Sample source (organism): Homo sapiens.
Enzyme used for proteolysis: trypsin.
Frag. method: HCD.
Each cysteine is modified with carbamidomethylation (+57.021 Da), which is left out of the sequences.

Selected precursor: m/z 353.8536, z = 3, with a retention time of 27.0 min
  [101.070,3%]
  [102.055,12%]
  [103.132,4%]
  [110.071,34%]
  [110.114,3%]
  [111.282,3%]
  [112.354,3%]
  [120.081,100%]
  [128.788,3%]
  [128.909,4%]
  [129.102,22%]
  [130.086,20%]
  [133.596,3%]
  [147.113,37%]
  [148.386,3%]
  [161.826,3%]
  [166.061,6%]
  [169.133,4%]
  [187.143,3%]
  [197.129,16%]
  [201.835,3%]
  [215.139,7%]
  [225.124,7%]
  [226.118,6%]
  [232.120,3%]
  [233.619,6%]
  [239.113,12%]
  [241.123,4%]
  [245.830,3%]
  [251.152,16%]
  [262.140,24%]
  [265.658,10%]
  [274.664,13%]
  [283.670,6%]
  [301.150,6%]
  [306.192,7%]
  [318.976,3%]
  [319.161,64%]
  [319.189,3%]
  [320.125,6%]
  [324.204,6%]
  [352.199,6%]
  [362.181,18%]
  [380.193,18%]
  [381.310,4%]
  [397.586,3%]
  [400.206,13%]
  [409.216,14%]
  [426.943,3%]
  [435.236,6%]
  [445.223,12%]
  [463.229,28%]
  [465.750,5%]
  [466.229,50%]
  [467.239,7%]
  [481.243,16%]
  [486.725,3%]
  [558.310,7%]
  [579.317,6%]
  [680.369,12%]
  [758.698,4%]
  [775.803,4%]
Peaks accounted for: 102.055 a1+ | 110.071 immonium H | 120.081 immonium F | 129.102 y1-H2O+ | 130.086 y1-NH3+ | 147.113 y1+ | 215.139 a2+ | 225.124 b2-H2O+ | 232.120 b4-H2O++ | 233.619 y4++ | 239.113 HT internal | 241.123 b4++ | 251.152 LH internal | 262.140 y2+ | 301.150 y3-H2O+ | 319.161 y3+ | 320.125 FGD internal | 352.199 a3+ | 362.181 b3-H2O+ | 380.193 b3+ | 400.206 y7-H2O++ | 409.216 y7++ | 463.229 b4-H2O+ | 465.750 y8++ | 466.229 y4+ | 481.243 b4+ | 579.317 y5+ | 680.369 y6+
Candidates: {"[Acetyl]-SLHTLFGDK": "99%"}
Formula: C48H74N12O15
Matched intensity: 76%
Protein: Albumin (ALB, P02768)
Protein positions: 89-97
Measured neutral mass: 1058.539 Da